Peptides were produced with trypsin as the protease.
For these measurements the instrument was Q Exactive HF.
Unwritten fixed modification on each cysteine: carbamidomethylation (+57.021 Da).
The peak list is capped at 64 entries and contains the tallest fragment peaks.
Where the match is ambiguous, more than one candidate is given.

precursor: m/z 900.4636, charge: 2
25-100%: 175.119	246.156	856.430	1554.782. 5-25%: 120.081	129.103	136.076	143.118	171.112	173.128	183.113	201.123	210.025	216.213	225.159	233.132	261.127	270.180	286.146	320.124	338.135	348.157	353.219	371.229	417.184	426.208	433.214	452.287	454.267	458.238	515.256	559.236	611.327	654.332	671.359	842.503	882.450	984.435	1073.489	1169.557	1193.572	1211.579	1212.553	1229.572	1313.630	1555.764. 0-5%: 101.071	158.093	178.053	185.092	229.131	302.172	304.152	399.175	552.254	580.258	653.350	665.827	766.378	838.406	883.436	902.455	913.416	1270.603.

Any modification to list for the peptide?
The answer is no.

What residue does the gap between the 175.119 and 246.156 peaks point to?
For a gap of 71.037, the match is alanine (A), with residue mass 71.037.

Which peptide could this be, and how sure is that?
GLVTVTPTTGSDGRPDAR (prob. 99%)

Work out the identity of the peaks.
a2 (143.118), y1-NH3 (158.093), b2 (171.112), int(VT-CO) (173.128), y1 (175.119), int(VT-H2O) (183.113), int(VT) (201.123), y2-NH3 (229.131), y2 (246.156), b3 (270.180), int(TVT) (302.172), b4-H2O (353.219), b4 (371.229), int(DGRP) (426.208), b5-H2O (452.287), y4 (458.238), int(PTTGSD) (559.236), y6-H2O (653.350), y6-NH3 (654.332), y13++ (665.827), y6 (671.359), y9-NH3 (913.416), y12-H2O (1211.579), y12-NH3 (1212.553), y12 (1229.572), y13-NH3 (1313.630), b16 (1554.782)

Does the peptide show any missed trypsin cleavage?
No.

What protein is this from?
Dipeptidyl peptidase 3 (Dpp3, Q99KK7), residues 585 to 602.

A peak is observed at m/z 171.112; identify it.
m/z 171.112 is identified as b2, representing the first 2 residues (GL), charge 1+.

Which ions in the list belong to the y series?
y1, y2, y4, y6, y12 and y13.